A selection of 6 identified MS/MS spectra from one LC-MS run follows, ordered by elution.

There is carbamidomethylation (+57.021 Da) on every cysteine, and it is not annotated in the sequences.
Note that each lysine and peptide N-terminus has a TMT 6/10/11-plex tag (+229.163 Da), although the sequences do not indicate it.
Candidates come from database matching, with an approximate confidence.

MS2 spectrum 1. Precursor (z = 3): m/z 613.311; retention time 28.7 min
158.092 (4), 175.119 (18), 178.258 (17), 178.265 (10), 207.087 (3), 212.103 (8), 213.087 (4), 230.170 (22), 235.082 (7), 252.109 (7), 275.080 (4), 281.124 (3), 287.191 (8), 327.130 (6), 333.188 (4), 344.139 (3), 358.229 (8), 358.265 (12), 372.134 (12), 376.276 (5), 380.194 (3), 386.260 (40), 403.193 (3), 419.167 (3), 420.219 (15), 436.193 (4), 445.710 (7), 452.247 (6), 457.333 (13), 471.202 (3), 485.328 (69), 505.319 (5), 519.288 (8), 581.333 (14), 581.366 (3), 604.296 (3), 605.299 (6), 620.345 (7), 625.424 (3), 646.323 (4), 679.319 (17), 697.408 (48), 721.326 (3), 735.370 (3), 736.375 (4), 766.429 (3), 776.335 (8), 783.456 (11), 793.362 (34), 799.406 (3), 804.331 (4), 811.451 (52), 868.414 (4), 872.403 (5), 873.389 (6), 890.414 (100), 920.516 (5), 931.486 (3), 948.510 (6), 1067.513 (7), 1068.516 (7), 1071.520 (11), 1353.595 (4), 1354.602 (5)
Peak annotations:
- y8, 890.414
- b3, 485.328
- b6, 811.451
- b5, 697.408
- b2, 386.260
- y7, 793.362
- tag ion, 230.170
- y1, 175.119
- y6, 679.319
- y4, 420.219
- a3, 457.333
- a2, 358.265
- internal-PNC, 372.134
- a6, 783.456
- y7-NH3, 776.335
- internal-PN, 212.103
- y5, 519.288
- b1, 287.191
- y8 2+, 445.710
- internal-NH, 252.109
- y8-NH3, 873.389
- b7, 948.510
- internal-PDN, 327.130
- y8-H2O, 872.403
- a7, 920.516
- y12 isotope, 1354.602
- y12, 1353.595
- y3, 333.188
- internal-PD, 213.087
- y1-NH3, 158.092
- internal-NC, 275.080
- b7-NH3, 931.486
- y4-NH3, 403.193
- internal-PNCV, 471.202
Candidate peptides:
#1 GVVPDNHPNCVSSAR - 99%
Monoisotopic mass: 1836.9104 Da

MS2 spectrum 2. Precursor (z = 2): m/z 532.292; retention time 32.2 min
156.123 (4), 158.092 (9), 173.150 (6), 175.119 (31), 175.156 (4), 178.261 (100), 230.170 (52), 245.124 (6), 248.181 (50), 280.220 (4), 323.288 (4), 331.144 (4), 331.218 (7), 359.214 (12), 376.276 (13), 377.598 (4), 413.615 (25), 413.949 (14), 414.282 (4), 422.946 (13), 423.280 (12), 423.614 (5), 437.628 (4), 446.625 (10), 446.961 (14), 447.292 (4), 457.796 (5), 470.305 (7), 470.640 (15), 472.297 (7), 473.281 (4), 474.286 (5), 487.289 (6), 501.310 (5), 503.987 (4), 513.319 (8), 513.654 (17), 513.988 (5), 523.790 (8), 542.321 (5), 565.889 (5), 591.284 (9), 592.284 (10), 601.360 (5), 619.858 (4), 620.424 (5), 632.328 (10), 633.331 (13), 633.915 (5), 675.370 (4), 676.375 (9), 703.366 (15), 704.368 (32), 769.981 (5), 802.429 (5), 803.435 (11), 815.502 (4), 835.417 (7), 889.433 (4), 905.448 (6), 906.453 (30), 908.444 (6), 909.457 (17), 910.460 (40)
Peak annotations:
- tag ion, 230.170
- y1, 175.119
- b4, 703.366
- b1, 359.214
- b3, 632.328
- y5, 592.284
- y1-NH3, 158.092
- b2, 472.297
- a1, 331.218
- y2-NH3, 245.124
- b5, 802.429
- a4, 675.370
Candidate peptides:
#1 EICAVSR - 90%
Monoisotopic mass: 1062.5695 Da

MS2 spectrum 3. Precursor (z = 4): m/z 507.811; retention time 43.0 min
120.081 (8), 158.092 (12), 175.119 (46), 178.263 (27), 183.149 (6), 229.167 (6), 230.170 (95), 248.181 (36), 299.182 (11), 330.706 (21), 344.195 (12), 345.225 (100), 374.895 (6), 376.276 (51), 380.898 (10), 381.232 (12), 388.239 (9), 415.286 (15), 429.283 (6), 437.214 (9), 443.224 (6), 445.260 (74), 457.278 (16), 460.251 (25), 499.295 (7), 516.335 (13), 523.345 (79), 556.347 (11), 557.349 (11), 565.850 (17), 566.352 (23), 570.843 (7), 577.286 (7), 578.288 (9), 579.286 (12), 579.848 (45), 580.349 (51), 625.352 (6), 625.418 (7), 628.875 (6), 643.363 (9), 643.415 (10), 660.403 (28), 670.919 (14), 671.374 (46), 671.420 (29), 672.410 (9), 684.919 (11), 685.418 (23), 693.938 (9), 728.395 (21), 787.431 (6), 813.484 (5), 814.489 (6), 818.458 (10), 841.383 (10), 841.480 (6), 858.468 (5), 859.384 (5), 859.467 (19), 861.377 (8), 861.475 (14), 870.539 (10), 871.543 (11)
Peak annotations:
- tag ion, 230.170
- y2, 523.345
- b3, 445.260
- b8 2+ isotope, 580.349
- y1, 376.276
- b8 2+, 579.848
- y3, 660.403
- y3 2+, 330.706
- internal-TGK, 516.335
- b10 2+, 684.919
- y5 isotope, 871.543
- y5, 870.539
- b5, 643.363
- b2, 388.239
- Imm-F, 120.081
- b8-H2O 2+, 570.843
- b5-H2O, 625.352
Candidate peptides:
#1 GTGPTTGKPLHFK - 99%
Monoisotopic mass: 2027.2136 Da

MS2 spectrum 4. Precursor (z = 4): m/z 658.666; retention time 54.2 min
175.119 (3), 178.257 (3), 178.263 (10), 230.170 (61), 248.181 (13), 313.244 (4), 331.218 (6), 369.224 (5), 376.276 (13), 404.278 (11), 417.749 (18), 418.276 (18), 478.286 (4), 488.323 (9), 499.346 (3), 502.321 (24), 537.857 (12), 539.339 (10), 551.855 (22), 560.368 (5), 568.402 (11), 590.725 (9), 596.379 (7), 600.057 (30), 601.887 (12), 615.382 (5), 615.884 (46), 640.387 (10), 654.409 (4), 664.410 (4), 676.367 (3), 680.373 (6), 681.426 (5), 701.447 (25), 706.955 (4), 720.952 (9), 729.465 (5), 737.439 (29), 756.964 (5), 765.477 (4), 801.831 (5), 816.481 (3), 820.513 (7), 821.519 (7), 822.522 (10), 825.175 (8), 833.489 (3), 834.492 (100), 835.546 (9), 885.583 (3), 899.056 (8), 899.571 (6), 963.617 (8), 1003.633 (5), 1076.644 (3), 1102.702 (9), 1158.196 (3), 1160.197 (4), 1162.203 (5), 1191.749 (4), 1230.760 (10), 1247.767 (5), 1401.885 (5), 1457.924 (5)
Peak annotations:
- y5, 834.492
- tag ion, 230.170
- b7 2+, 615.884
- b10 3+, 600.057
- y4, 737.439
- y8 2+, 701.447
- b5 2+, 502.321
- b6 2+, 551.855
- b3 2+, 418.276
- y5 2+, 417.749
- y1, 376.276
- internal-PLK, 568.402
- b7, 1230.760
- y3, 640.387
- y2, 539.339
- b3, 835.546
- b9 2+, 720.952
- b6, 1102.702
- y12 2+, 899.056
- y6 2+, 596.379
- b1, 331.218
- y4 2+, 369.224
- y9-NH3 2+, 756.964
- y8, 1401.885
- b5, 1003.633
- precursor-NH3 4+, 654.409
- y9 2+, 765.477
- b8 2+, 664.410
- b2, 478.286
- y6, 1191.749
- y5-H2O, 816.481
Candidate peptides:
#1 TFKPAVQPLKPPTYK - 99%
Monoisotopic mass: 2630.6335 Da

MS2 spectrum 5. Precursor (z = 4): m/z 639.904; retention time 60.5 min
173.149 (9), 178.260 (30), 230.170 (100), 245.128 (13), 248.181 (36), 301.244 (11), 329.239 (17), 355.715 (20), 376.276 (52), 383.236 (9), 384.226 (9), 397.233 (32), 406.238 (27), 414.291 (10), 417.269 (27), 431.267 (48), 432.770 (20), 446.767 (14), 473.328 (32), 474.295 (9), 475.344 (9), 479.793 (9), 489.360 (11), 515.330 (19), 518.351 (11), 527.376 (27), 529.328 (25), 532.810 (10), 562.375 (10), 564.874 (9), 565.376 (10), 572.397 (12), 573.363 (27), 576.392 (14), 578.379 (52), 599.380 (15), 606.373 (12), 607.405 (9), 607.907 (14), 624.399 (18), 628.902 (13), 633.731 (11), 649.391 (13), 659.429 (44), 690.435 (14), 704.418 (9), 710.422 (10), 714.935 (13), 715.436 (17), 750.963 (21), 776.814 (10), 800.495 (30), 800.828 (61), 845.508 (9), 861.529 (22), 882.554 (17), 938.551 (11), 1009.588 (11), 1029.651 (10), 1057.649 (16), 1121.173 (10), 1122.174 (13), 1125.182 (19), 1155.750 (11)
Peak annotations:
- tag ion, 230.170
- y1, 376.276
- y4, 659.429
- b1, 329.239
- y8 2+ isotope, 715.436
- y8 2+, 714.935
- a1, 301.244
- y3, 562.375
- b6 2+ isotope, 565.376
- b6 2+, 564.874
- y5, 845.508
- y2, 475.344
Candidate peptides:
#1 VLSEKLPEKWPSVK - 90%
Monoisotopic mass: 2555.5862 Da

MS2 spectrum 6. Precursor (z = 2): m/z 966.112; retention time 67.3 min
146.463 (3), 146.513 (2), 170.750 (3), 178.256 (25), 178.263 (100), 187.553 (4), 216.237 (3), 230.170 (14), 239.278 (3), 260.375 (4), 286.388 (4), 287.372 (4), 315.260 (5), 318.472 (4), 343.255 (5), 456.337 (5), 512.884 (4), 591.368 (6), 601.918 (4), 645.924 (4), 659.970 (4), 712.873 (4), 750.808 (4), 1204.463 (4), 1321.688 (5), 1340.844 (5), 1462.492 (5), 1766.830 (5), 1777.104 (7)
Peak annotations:
- tag ion, 230.170
- y3, 591.368
- a1, 315.260
- b8, 1340.844
- b1, 343.255
- b2, 456.337
Candidate peptides:
#1 LLGELLKDNTK - 90%
Monoisotopic mass: 1930.2071 Da

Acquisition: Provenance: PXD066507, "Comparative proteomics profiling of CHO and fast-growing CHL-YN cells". Source organism: Cricetulus griseus. Conditions of this sample: tmt channels: CHO-K1-IgG cells, CHL-YN-IgG cells, lung tissue (triplicates); fraction: 23. Cleaved with trypsin. Spectra were acquired by HCD fragmentation; the instrument was Orbitrap Fusion Lumos.